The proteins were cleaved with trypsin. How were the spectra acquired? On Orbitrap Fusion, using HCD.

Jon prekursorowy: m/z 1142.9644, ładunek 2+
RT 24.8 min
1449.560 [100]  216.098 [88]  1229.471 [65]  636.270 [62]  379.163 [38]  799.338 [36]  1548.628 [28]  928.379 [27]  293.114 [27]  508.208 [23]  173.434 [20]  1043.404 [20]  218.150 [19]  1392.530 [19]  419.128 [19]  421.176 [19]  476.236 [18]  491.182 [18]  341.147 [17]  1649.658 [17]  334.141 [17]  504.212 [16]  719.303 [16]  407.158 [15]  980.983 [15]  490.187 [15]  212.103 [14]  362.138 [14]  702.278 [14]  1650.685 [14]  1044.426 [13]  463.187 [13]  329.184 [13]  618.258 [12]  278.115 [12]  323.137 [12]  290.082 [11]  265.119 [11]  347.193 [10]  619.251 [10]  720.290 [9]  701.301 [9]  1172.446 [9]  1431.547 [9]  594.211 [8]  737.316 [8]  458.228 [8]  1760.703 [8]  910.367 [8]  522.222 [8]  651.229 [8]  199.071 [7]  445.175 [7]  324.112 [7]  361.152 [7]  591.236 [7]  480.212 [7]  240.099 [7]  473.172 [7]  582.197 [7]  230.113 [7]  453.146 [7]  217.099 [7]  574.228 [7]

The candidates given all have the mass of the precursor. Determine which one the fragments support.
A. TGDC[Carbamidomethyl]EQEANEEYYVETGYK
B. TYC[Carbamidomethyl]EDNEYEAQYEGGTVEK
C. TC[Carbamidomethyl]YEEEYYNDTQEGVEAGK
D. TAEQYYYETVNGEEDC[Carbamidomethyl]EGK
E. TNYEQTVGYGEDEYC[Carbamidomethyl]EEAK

E, i.e. TNYEQTVGYGEDEYC[Carbamidomethyl]EEAK.

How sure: 99%
Assignments: 1449.560 is y12; 216.098 is b2; 1229.471 is y10; 636.270 is b5; 379.163 is b3; 799.338 is y6; 1548.628 is y13; 928.379 is y7; 293.114 is YE internal; 508.208 is b4; 1043.404 is y8; 218.150 is y2; 1392.530 is y11; 419.128 is C[Carbamidomethyl]EE internal; 421.176 is YEQ internal; 476.236 is y4; 491.182 is b4-NH3; 1649.658 is b14; 719.303 is b6-H2O; 407.158 is NYE internal; 490.187 is b4-H2O; 212.103 is QT-H2O internal; 362.138 is b3-NH3; 329.184 is y3-H2O; 618.258 is b5-H2O; 278.115 is NY internal; 290.082 is C[Carbamidomethyl]E internal; 265.119 is YE-CO internal; 347.193 is y3; 619.251 is y5-NH3; 720.290 is b6-NH3; 1172.446 is y9; 1431.547 is y12-H2O; 737.316 is b6; 458.228 is y4-H2O; 1760.703 is y15-NH3; 910.367 is y7-H2O; 522.222 is YEQT internal; 199.071 is b2-NH3; 361.152 is b3-H2O; 480.212 is a4; 230.113 is QT internal; 453.146 is EYC[Carbamidomethyl] internal; 217.099 is b2 M+1